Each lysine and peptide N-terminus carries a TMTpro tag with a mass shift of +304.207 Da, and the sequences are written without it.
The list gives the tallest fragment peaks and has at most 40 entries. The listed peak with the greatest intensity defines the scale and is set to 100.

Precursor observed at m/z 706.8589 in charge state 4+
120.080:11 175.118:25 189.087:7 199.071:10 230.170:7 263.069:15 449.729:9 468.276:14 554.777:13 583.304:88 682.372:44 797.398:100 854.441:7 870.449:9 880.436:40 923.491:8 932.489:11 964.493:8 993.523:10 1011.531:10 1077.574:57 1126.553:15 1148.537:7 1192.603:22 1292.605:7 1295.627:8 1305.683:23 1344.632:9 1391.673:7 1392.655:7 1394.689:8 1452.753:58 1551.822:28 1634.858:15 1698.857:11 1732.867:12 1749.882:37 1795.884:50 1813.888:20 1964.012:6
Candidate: YDVDTLDM[+15.9949]VFLDHW[+31.9898]KDR (confidence 0.85)
Intensity explained: 83%; Bonds covered: 12 of 16; From protein: Catechol O-methyltransferase (Comt, O88587); Location: 173-189; Taxon: Mus musculus; Order taken from the database: T5-L6, H13-D16
Assignments:
imm F 120.08
y1 175.12
internal DM[+15.9949] 263.07
b1 468.28
b2 583.30
b3 682.37
b4 797.40
b5-H2O 880.44
y4-NH3 923.49
b6-H2O 993.52
b6 1011.53
y5 1077.57
b7 1126.55
y6 1192.60
y7 1305.68
y8 1452.75
y9 1551.82
y10-CH4SO 1634.86
y10 1698.86
y11-CH4SO 1749.88
y11-H2O 1795.88
y11 1813.89
y13-CH4SO 1964.01

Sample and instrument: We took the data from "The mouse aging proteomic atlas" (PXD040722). In terms of species, the sample is from Mus musculus. Recorded for this sample: strain: C57BL/6J; genotype: wild type; mixed in run: ages 6, 15, 24 and 30 months. Proteolysis was carried out with trypsin. MS/MS acquired on Orbitrap Fusion Lumos.